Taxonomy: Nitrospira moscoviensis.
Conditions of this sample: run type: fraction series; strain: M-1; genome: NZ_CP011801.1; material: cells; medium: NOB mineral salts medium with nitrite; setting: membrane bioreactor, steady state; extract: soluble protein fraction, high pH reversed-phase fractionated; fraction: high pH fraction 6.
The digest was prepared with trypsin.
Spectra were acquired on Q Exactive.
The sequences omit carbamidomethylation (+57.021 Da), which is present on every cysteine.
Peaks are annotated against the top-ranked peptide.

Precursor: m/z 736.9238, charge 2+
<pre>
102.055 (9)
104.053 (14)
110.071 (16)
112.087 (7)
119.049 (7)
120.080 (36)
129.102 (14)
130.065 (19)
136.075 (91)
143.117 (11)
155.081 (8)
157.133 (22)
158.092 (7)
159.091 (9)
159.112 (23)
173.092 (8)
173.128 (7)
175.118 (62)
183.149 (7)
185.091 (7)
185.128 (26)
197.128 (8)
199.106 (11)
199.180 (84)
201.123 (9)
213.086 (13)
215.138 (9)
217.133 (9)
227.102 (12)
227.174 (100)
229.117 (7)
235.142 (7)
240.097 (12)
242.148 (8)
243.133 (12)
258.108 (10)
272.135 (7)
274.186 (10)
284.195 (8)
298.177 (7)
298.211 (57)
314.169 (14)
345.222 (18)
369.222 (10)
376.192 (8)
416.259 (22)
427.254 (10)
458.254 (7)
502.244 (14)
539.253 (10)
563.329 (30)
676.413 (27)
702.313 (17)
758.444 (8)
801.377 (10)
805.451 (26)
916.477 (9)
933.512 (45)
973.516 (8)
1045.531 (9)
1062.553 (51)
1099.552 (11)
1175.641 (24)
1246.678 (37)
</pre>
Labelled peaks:
| m/z | ion |
|---|---|
| 175.118 | y1 |
| 274.186 | y2 |
| 345.222 | y3 |
| 416.259 | y4 |
| 563.329 | y5 |
| 676.413 | y6 |
| 805.451 | y7 |
| 933.512 | y8 |
| 1062.553 | y9 |
| 1175.641 | y10 |
| 1246.678 | y11 |
| 227.174 | b2 |
| 298.211 | b3 |
| 158.092 | y1-NH3 |
| 916.477 | y8-NH3 |
| 458.254 | y8-H2O 2+ |
| 1045.531 | y9-NH3 |
| 199.180 | a2 |
| 157.133 | internal-LA-CO |
| 185.128 | internal-LA |
| 215.138 | internal-LE-CO |
| 240.097 | internal-EQ-H2O |
| 242.148 | internal-AAV |
| 243.133 | internal-LE |
| 258.108 | internal-EQ |
| 314.169 | internal-ALE |
| 427.254 | internal-LALE |
| 102.055 | E immonium |
| 112.087 | R-NH3 immonium |
| 120.080 | F immonium |
Leading candidate: LLALEQELFAAVR - 99%
Modifications: none
Elemental formula: C68H113N17O19
Matched intensity: 65%
Cleavages seen: 11 of 12
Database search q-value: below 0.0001
Protein match: DNA mismatch repair protein MutS (mutS, A0A0K2GIR2)
Species: Nitrospira moscoviensis
Observed mass: 1471.833 Da
Residues whose order the peaks leave open: none